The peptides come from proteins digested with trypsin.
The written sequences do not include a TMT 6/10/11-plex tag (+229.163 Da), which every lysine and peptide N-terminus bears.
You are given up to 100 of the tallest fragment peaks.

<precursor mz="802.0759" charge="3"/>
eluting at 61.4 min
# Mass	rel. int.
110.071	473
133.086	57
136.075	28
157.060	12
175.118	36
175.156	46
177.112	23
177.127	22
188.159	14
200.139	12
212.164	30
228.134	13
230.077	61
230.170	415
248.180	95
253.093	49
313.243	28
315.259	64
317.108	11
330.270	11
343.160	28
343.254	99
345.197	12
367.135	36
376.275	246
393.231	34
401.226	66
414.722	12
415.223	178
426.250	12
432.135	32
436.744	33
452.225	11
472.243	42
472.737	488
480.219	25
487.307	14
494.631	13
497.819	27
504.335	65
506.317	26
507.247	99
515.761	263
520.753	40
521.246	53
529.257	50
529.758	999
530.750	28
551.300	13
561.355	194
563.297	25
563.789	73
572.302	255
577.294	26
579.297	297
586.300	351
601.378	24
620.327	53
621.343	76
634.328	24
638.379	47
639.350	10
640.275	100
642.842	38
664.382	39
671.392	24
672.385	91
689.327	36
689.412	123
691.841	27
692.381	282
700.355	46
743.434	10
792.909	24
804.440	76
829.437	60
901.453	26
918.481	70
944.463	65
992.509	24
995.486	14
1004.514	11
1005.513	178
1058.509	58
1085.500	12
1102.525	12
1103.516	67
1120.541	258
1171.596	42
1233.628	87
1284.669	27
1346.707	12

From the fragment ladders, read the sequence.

Precursor record: m/z 802.0759 | charge 3+ | neutral mass 2403.206 Da.

Stepping through the y ions from the C-terminus, beginning from water plus a proton (19.018):
y1 376.275: +357.257 = K(+229.16)
y2 504.335: +128.060 = Q
y3 561.355: +57.020 = G
y4 689.412: +128.057 = Q
y5 804.440: +115.028 = D
y6 918.481: +114.041 = N
y7 1005.513: +87.032 = S
y8 1120.541: +115.028 = a mass that would fit D
y9 1233.628: +113.087 = L/I
y10 1346.707: +113.079 = L/I
Gap from the last y ion to MH+: 1057.51 = a gap, left open

b series, read from the N-terminus, starting from a proton (1.007):
b1 393.231: +392.224 = Y with the terminal +229.16
b 579.297: +186.066 = a gap that may be W, or A + D, or E + G (this step gives no order)
b 692.381: +113.084 = L/I
b 829.437: +137.056 = H
b 944.463: +115.026 = D
b 1058.509: +114.046 = N
b 1171.596: +113.087 = L/I
b 1284.669: +113.073 = L/I

Result: Y[gap 186.066]LHDNLL[gap 115.028]SNDQGQK, incomplete where a mass is shown. Any L could be I.

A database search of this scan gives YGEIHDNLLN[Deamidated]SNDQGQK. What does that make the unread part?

186.066 Da is GE, whose residues add up to 186.064.
115.028 Da is N[Deamidated], whose residues add up to 115.027.
The peptide's calculated mass is 2403.207 Da.

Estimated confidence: very strong, 99%
Fragment assignments: b7^2 = 529.758, b6^2 = 472.737, imm H = 110.071, cleaved tag = 230.170, b8^2 = 586.300, b3 = 579.297, b4 = 692.381, y8 = 1120.541, y1 = 376.275, y3 = 561.355, y7 = 1005.513, b5^2 = 415.223, y4 = 689.412, y4-NH3 = 672.385, y9 = 1233.628, y5 = 804.440, y6 = 918.481, y8-NH3 = 1103.516, b6 = 944.463, y2 = 504.335, internal-DN = 230.077, b5 = 829.437, b7 = 1058.509, b7-NH3^2 = 521.246, internal-HD = 253.093, b10^2 = 700.355, b8 = 1171.596, b7-H2O^2 = 520.753, a4 = 664.382, b9^2 = 642.842, internal-HDN = 367.135, b1 = 393.231, internal-N[Deamidated]SND = 432.135, internal-DNL = 343.160, imm Y = 136.075, b9 = 1284.669, b10-NH3^2 = 691.841, y6-NH3 = 901.453, b8-H2O^2 = 577.294, internal-IHDN = 480.219, b9-NH3^2 = 634.328, y2-NH3 = 487.307, a3 = 551.300, internal-NL = 228.134, y8-H2O = 1102.525, internal-NL-CO = 200.139, y10 = 1346.707, internal-N[Deamidated]SN = 317.108